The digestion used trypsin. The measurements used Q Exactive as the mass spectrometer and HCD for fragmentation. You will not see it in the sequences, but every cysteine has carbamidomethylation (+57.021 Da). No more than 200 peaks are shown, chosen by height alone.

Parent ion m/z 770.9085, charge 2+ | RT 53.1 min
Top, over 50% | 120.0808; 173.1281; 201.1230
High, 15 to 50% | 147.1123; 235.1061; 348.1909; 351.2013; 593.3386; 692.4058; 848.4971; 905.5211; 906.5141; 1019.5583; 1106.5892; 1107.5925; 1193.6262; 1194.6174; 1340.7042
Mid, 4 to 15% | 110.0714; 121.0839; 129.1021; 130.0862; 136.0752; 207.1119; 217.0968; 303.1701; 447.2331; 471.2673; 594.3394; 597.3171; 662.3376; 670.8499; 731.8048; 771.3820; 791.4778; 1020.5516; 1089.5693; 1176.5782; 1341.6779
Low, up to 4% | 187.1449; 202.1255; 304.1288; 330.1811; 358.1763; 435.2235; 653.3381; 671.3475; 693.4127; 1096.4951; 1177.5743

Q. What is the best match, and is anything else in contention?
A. {"SLFSSNGGVVK[GG]GFK": 0.99}

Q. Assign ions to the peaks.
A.
120.0808,F immonium
121.0839,F immonium 13C
129.1021,y1-H2O
130.0862,y1-NH3
147.1123,y1
173.1281,a2
201.1230,b2
202.1255,b2 13C
207.1119,FS-CO internal
217.0968,FS-H2O internal
235.1061,FS internal
330.1811,b3-H2O
348.1909,b3
351.2013,y3
435.2235,b4
447.2331,K[GG]GF internal
593.3386,y4
594.3394,y4 13C
597.3171,y11(2+)
662.3376,y12-NH3(2+)
670.8499,y12(2+)
671.3475,y12(2+) 13C
692.4058,y5
693.4127,y5 13C
791.4778,y6
848.4971,y7
905.5211,y8
1019.5583,y9
1089.5693,y10-NH3
1106.5892,y10
1107.5925,y10 13C
1193.6262,y11
1340.7042,y12